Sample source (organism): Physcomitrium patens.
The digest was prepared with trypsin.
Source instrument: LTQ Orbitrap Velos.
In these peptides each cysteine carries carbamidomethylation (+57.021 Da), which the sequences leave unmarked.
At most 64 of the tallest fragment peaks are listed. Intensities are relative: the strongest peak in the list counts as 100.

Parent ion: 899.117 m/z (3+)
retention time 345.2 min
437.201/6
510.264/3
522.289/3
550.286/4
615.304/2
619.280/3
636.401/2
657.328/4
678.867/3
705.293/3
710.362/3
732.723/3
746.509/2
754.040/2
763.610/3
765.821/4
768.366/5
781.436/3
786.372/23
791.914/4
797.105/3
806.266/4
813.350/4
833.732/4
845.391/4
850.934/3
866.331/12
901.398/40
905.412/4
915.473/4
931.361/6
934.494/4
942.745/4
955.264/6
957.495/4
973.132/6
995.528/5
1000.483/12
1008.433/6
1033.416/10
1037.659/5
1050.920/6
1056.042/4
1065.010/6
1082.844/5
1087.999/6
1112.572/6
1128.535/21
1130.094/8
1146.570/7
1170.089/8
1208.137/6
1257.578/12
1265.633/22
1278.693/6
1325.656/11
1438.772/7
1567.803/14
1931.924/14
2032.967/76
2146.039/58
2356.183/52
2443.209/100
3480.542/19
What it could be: {"(-17.03)-QEVPLITGRFNSLEQVDEFTRSF": 0.99}
Modifications: cyclisation to pyroglutamate on the N-terminus | Molecular formula: C121H183N31O39 | Calculated mass: 2694.3289 Da | Intensity explained: 70% | Cleavages seen: 14 of 22 | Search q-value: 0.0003 | Protein: Cytochrome b559 subunit alpha (psbE, Q6YXL9) | Residues: 61-83 | Observed mass: 2694.329 Da | Order taken from the database: Q1-V3, G8-L13, T20-R21
Peak assignments: b4 = 437.201; y4 = 510.264; a5 = 522.289; b5 = 550.286; y5 = 657.328; y6-H2O = 768.366; y6 = 786.372; y7 = 901.398; y8 = 1000.483; y18-NH3++ = 1065.010; y9 = 1128.535; y19++ = 1130.094; y20-NH3++ = 1170.089; y10 = 1257.578; b22++ = 1265.633; b13 = 1438.772; b14 = 1567.803; y16 = 1931.924; y17 = 2032.967; y18 = 2146.039; y20 = 2356.183; b21 = 2443.209